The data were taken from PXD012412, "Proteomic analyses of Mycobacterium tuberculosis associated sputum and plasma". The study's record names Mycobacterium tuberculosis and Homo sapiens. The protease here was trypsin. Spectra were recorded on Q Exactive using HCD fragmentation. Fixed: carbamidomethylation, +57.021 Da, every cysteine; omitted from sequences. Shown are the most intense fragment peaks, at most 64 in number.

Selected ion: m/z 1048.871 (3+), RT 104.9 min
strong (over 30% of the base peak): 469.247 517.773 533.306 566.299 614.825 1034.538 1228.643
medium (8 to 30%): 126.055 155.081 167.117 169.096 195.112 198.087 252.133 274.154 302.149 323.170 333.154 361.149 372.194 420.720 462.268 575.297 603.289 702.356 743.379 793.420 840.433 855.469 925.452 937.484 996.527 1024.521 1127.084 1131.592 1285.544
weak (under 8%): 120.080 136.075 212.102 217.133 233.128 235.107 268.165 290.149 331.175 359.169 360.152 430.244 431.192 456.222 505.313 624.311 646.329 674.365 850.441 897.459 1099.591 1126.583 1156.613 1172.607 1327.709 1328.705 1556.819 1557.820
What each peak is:
646.329  y6
743.379  y7 +P
372.194  y7++
840.433  y8 +P
420.720  y8++
937.484  y9 +P
469.247  y9++
1034.538  y10 +P
517.773  y10++
1131.592  y11 +P
566.299  y11++
1228.643  y12 +P
614.825  y12++
1327.709  y13 +V
1126.583  y22++
198.087  b2 +(+43.01)-GP
361.149  b3 +Y
333.154  a3
155.081  int. PG
167.117  int. PP-CO
169.096  int. AP
195.112  int. PP
212.102  int. GPG
252.133  int. PPG
268.165  int. GPL
302.149  int. PFG
323.170  int. PPQ
359.169  int. FGPG
456.222  int. PFGPG
462.268  int. PPGPL
533.306  int. PPGPLA
603.289  int. PFGPGF
624.311  int. PPQPFG
120.080  imm(F)
136.075  imm(Y)
1127.084  y22++ M+1
1328.705  y13 M+1
Peptide: (+43.01)-GPYPPGPLAPPQPFGPGFVPPPPPPPYGPGR
Match confidence: 40%
Observed mass: 3143.591 Da